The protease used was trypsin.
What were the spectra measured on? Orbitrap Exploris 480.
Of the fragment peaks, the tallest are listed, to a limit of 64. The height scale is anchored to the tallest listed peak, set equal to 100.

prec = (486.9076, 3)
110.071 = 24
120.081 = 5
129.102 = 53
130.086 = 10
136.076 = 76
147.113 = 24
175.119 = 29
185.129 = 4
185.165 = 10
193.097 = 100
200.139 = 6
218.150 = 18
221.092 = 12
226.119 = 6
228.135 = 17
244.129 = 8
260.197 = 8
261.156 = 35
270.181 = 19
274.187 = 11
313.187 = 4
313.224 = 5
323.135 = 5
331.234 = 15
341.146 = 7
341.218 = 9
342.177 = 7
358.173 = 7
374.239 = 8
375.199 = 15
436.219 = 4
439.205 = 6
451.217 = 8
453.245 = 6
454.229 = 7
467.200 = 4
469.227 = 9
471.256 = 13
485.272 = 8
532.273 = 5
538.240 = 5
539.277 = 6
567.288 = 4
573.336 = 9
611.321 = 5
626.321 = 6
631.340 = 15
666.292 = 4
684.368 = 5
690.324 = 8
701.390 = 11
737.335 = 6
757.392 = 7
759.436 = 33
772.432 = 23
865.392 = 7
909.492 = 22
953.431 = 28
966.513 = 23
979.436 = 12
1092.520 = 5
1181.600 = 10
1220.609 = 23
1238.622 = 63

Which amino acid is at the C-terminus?
K = lysine.

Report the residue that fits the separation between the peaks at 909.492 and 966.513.
A residue mass of 57.021, that of glycine (G), matches the observed gap of 57.021.

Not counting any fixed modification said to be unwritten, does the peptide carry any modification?
The answer is no.

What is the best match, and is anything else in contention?
#1 GYGSQGHAQAQNLK [firm]

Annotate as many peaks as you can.
147.113 = y1 | 260.197 = y2 | 374.239 = y3 | 573.336 = y5 | 701.390 = y6 | 772.432 = y7 | 909.492 = y8 | 966.513 = y9 | 1181.600 = y11 | 1238.622 = y12 | 221.092 = b2 | 129.102 = y1-H2O | 130.086 = y1-NH3 | 485.272 = y4-NH3 | 684.368 = y6-NH3 | 539.277 = y10-NH3 2+ | 1220.609 = y12-H2O | 193.097 = a2 | 200.139 = int. NL-CO | 228.135 = int. NL | 110.071 = imm(H) | 136.076 = imm(Y)